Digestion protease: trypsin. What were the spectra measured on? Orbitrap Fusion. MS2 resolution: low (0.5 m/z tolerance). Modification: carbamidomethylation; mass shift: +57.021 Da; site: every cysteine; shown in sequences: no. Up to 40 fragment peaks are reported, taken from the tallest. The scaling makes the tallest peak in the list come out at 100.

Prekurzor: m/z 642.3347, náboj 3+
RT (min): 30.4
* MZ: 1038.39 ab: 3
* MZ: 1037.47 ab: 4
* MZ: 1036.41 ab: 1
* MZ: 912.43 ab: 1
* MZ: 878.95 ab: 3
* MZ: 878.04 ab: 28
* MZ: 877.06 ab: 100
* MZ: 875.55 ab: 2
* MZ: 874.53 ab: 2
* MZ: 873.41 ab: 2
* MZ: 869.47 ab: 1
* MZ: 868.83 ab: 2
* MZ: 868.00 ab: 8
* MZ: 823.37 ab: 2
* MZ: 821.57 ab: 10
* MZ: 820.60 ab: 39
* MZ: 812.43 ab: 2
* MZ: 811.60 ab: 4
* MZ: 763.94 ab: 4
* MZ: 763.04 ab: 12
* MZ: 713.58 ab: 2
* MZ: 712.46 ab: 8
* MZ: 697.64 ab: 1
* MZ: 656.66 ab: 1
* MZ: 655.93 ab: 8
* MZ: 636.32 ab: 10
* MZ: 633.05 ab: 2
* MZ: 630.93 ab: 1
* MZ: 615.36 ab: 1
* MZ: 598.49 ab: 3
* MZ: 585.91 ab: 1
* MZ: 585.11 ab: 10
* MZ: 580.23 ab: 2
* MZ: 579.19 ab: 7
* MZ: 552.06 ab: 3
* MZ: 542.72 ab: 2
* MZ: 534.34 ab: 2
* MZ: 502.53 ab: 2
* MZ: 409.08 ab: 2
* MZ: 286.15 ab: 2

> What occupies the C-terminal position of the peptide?
Lysine, symbol K.

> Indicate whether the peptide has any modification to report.
No modification to report.

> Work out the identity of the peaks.
| m/z | ion |
|---|---|
| 598.49 | y10++ |
| 655.93 | y11++ |
| 712.46 | y12++ |
| 763.04 | y13++ |
| 820.60 | y14++ |
| 877.06 | y15++ |
| 585.11 | y15+++ |
| 552.06 | b10++ |
| 811.60 | y14-H2O++ |
| 868.00 | y15-H2O++ |
| 542.72 | b10-H2O++ |
| 636.32 | precursor-H2O+++ |

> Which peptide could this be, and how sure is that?
TALDTLDESRYEALVTK (prob. 0.99)